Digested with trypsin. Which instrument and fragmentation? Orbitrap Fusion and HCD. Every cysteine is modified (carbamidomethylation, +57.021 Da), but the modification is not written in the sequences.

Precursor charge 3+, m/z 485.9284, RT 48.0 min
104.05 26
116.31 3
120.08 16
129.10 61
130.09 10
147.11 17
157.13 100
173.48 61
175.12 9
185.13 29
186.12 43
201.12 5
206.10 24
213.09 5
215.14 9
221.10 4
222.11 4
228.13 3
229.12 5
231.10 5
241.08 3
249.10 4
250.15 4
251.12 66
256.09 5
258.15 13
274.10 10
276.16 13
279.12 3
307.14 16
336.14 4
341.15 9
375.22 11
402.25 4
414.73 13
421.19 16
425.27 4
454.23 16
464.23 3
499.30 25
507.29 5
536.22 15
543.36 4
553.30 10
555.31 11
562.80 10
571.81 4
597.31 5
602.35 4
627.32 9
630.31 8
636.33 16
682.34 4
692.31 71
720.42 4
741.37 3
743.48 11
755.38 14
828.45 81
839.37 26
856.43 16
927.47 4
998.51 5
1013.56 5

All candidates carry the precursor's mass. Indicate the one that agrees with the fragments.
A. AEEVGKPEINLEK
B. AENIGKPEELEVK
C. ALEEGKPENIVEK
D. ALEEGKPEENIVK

Answer: C, ALEEGKPENIVEK. Matched b and y fragment ions: 2 for A, 2 for B, 11 for C and 9 for D.

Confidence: very high
Peak identities: 157.13: a2+; 828.45: y7+; 129.10: y1-H2O+; 185.13: b2+; 147.11: y1+; 454.23: int(PENI); 636.33: y11++; 414.73: y7++; 258.15: y2-H2O+; 276.16: y2+; 375.22: y3+; 130.09: y1-NH3+; 562.80: y10-H2O++; 553.30: int(PENIV); 627.32: y11-H2O++; 341.15: int(PEN); 507.29: y9++; 1013.56: y9+; 602.35: y5+; 682.34: int(PENIVE); 571.81: y10++
Probable co-eluting peptide: MFGVDNCK [z=2] - 279.12: b2+; 307.14: y2+; 336.14: b3+; 421.19: y3+; 536.22: y4+; 692.31: y6+; 839.37: y7+